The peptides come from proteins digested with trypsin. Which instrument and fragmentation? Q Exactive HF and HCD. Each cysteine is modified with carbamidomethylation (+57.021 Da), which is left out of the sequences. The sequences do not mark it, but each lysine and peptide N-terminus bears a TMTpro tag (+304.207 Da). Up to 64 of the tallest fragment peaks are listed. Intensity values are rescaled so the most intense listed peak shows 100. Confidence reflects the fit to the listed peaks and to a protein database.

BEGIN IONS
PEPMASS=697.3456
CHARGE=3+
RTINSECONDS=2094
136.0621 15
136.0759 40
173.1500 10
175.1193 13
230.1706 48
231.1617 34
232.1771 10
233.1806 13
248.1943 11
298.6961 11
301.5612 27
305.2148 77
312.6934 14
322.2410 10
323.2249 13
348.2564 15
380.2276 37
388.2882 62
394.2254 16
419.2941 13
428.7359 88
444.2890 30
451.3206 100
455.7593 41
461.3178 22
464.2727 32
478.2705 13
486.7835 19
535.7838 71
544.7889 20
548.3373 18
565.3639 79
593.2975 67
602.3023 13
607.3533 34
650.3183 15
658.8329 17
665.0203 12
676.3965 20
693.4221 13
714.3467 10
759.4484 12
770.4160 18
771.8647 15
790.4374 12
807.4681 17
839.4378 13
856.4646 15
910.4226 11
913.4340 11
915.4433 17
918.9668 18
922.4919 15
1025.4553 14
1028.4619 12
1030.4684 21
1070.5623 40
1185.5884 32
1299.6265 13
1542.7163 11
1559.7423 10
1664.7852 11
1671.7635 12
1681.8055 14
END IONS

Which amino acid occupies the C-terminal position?
Lysine, symbol K.

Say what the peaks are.
136.0759 (imm. Y); 231.1617 (b1++); 305.2148 (intact tag); 312.6934 (b2++); 394.2254 (b3++); 428.7359 (b4-H3PO4++); 451.3206 (y1+); 461.3178 (b1+); 478.2705 (b5-H3PO4++); 535.7838 (b6-H3PO4++); 548.3373 (y2-NH3+); 565.3639 (y2+); 593.2975 (b7-H3PO4++); 607.3533 (b2-NH3+); 650.3183 (b8-H3PO4++); 676.3965 (y3-NH3+); 693.4221 (y3+); 714.3467 (b9-H3PO4++); 759.4484 (a3+); 770.4160 (b3-NH3+); 790.4374 (y4-NH3+); 807.4681 (y4+); 856.4646 (b4-H3PO4+); 922.4919 (y5+); 1070.5623 (b6-H3PO4+); 1185.5884 (b7-H3PO4+); 1299.6265 (b8-H3PO4+)

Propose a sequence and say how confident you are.
RYYS[Phospho]VDDNQNK
Confidence in the match: 99%
Lower-ranked matches: none in contention

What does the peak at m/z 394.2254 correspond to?
The peak at m/z 394.2254 comes from b3++, that is, the first 3 residues (RYY), charge 2+.

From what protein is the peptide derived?
Nuclear receptor coactivator 7 (Ncoa7, Q6DFV7), residues 89 to 99.

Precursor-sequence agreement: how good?
The calculated value is m/z 697.3448, and the resulting error is +1.1 ppm.